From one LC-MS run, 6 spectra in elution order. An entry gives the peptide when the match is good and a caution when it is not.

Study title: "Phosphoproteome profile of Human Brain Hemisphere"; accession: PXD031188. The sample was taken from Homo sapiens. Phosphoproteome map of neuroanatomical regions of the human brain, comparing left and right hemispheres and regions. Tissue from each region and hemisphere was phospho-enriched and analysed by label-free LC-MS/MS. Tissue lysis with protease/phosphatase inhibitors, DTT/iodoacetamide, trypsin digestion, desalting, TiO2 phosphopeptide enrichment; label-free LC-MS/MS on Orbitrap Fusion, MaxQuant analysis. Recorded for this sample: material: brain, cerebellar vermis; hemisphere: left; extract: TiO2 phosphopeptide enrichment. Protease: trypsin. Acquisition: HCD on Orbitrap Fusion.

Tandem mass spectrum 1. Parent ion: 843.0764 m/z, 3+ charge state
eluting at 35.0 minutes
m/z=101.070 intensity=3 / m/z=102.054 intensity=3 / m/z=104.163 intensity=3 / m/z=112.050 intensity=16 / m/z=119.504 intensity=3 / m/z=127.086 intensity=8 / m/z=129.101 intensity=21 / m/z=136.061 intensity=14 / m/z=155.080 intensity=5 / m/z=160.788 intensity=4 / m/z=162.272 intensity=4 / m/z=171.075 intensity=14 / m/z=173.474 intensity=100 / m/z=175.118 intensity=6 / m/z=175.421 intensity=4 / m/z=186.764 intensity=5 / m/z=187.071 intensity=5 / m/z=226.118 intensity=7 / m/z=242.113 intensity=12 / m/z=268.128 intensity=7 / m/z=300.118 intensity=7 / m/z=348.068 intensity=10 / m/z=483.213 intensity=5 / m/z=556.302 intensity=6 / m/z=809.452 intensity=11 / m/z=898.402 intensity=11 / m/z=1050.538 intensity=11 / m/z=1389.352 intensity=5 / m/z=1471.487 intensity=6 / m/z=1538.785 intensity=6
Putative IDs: no reliable match

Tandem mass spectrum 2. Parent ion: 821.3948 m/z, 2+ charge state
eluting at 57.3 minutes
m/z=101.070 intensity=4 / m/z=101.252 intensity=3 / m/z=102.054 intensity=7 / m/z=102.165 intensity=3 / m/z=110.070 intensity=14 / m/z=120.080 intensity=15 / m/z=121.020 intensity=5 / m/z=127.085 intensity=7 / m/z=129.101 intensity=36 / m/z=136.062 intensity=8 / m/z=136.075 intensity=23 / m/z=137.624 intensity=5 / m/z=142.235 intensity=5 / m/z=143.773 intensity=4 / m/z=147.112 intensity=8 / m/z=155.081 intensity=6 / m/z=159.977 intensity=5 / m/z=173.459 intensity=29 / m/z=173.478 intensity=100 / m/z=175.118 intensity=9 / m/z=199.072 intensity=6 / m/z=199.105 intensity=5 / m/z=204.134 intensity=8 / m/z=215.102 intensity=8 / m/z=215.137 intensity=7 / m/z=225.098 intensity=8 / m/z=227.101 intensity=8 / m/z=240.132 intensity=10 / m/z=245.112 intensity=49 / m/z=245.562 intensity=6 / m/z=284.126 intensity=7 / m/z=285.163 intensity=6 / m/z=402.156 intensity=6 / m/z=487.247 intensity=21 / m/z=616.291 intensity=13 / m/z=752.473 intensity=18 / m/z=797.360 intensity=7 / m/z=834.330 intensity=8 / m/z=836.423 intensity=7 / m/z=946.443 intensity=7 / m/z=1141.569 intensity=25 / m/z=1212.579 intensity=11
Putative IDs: no confident match

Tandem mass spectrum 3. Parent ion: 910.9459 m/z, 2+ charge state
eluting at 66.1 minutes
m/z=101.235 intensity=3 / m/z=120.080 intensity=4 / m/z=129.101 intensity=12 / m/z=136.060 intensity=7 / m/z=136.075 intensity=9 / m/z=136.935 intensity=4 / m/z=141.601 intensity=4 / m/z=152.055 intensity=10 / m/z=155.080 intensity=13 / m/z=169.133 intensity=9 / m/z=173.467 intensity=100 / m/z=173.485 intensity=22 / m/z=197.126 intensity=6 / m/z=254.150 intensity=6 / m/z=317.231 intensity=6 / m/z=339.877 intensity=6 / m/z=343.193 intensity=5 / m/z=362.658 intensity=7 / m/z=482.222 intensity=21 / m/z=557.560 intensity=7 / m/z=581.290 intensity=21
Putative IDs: no confident match

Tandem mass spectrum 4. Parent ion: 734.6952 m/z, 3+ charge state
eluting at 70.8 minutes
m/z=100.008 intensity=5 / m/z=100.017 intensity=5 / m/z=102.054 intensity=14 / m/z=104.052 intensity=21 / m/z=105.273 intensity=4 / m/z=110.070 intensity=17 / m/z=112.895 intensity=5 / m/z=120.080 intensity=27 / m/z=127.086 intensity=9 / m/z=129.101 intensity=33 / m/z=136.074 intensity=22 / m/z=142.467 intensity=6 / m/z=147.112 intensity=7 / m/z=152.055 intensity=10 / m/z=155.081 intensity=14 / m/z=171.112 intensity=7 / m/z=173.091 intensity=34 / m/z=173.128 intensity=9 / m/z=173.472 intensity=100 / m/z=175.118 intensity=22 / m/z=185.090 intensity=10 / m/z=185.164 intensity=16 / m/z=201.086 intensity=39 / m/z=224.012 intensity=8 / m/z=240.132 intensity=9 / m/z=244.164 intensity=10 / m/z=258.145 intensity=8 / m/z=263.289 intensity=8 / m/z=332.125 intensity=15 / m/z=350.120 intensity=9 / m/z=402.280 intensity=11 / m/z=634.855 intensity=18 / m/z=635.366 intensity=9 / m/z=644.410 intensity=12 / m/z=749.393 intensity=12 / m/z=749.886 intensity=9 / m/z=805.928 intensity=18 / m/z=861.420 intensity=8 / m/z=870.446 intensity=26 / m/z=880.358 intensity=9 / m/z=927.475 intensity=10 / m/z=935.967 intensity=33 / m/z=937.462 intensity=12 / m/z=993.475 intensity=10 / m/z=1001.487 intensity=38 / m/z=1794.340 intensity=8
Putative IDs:
  AEMMELNDRFASYIEKVR [very high, 99%]
Chemical formula: C95H152N26O30S2; Precursor mass error: +1.3 ppm; Explained intensity: 52%; Source protein: Glial fibrillary acidic protein (GFAP, P14136)
Assigned peaks: y1 at 175.118, y3 at 402.280, y5 at 644.410, y10++ at 634.855, y12++ at 749.393, y13++ at 805.928, y14++ at 870.446, y15++ at 935.967, y16++ at 1001.487, b2 at 201.086, b3 at 332.125, y15-NH3++ at 927.475, a2 at 173.091, EK-H2O internal at 240.132, EK internal at 258.145, imm(E) at 102.054, imm(M) at 104.052, imm(F) at 120.080, imm(Y) at 136.074

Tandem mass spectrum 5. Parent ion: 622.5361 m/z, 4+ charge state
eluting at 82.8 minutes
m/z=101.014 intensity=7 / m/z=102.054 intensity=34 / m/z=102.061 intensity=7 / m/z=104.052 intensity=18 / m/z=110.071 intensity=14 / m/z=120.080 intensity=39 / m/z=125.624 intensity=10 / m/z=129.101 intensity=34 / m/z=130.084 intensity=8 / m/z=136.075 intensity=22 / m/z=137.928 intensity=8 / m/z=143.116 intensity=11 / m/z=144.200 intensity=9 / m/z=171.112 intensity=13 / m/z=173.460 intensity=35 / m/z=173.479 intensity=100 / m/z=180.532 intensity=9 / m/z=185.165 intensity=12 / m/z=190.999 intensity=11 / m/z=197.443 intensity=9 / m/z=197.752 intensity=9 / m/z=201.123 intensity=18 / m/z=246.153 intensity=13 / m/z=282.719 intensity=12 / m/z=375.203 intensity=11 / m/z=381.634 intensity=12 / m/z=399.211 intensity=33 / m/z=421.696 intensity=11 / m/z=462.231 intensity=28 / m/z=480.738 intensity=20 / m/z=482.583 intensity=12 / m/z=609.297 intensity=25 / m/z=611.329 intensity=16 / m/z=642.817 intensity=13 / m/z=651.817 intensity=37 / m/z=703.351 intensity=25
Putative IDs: not identified

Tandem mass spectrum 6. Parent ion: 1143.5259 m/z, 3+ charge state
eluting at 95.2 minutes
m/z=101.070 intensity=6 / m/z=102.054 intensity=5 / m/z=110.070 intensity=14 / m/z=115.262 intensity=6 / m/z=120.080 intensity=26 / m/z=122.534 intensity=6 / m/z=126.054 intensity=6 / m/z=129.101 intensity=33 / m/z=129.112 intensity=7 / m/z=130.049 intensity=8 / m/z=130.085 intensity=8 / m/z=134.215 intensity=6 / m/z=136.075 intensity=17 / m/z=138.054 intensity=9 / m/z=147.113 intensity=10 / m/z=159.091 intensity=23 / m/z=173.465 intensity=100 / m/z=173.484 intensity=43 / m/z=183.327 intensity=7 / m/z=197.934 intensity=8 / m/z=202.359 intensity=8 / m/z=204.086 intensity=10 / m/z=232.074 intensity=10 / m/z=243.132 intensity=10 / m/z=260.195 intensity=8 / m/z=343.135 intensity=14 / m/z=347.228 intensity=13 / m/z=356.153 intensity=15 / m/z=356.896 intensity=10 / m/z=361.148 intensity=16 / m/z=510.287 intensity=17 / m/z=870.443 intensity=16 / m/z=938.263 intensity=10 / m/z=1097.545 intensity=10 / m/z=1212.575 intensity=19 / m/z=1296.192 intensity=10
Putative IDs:
  SSWVMTC(cam)AYAPSGNFVAC(cam)GGLDNIC(cam)SIYSLK [high, 90%]
Chemical formula: C149H226N38O47S4; Precursor mass error: +6.2 ppm; Explained intensity: 45%; Source protein: Guanine nucleotide-binding protein G(I)/G(S)/G(T) subunit beta-2 (GNB2, P62879)
Assigned peaks: y1 at 147.113, y2 at 260.195, y3 at 347.228, y4 at 510.287, y7 at 870.443, y9 at 1097.545, y10 at 1212.575, b3 at 361.148, y1-H2O at 129.101, y1-NH3 at 130.085, b3-H2O at 343.135, PSGN internal at 356.153, imm(F) at 120.080, imm(Y) at 136.075, imm(W) at 159.091